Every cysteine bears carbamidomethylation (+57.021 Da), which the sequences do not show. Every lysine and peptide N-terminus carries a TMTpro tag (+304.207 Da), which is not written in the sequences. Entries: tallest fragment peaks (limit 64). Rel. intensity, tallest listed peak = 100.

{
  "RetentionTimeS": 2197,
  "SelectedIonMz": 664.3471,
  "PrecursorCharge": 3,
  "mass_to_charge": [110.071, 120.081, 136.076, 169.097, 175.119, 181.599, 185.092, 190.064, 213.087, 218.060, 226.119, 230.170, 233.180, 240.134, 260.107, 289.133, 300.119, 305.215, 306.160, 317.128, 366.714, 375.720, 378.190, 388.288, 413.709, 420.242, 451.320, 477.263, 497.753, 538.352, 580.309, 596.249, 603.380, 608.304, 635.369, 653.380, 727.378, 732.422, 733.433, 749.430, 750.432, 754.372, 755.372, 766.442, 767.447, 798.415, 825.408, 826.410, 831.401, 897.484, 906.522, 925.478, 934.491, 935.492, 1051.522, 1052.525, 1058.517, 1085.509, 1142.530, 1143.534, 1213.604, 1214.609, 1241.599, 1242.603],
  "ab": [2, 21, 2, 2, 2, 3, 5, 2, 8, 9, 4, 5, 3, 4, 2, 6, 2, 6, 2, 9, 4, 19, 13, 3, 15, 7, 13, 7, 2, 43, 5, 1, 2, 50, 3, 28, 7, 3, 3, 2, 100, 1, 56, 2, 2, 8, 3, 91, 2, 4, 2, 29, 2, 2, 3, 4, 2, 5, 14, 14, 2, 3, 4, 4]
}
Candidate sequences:
1. DGMFAVCGVPDSK, near certain, 99%
Theoretical neutral mass: 1990.0149 Da | Precursor error: +2.3 ppm | Bonds covered: 12 of 12 | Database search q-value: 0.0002 | Protein match: Histidine--tRNA ligase, cytoplasmic (Hars1, Q61035) | Taxon: Mus musculus | Neutral mass: 1990.019 Da | Order taken from the database: none
Interpreted peaks: 120.081 = Imm-F; 185.092 = internal PD-CO; 190.064 = internal CG-CO; 213.087 = internal PD; 218.060 = internal CG; 260.107 = internal VC; 300.119 = internal PDS; 305.215 = whole tag; 317.128 = internal VCG; 366.714 = y4-H2O++; 375.720 = y4++; 420.242 = b1; 451.320 = y1; 477.263 = b2; 538.352 = y2; 580.309 = a3; 608.304 = b3; 635.369 = y3-H2O; 653.380 = y3; 727.378 = a4; 732.422 = y4-H2O; 750.432 = y4; 755.372 = b4; 798.415 = a5; 826.410 = b5; 897.484 = a6; 906.522 = y6; 925.478 = b6; 1085.509 = b7; 1142.530 = b8; 1143.534 = b8 M+1; 1213.604 = a9; 1214.609 = a9 M+1; 1241.599 = b9; 1242.603 = b9 M+1

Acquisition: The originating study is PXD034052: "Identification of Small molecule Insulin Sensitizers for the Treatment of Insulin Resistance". Source species: Mus musculus. Conditions of this sample: multiplex: pooled TMTpro-16plex channels of mixed experimental conditions. Cleaved with trypsin. Measured on Orbitrap Eclipse (HCD).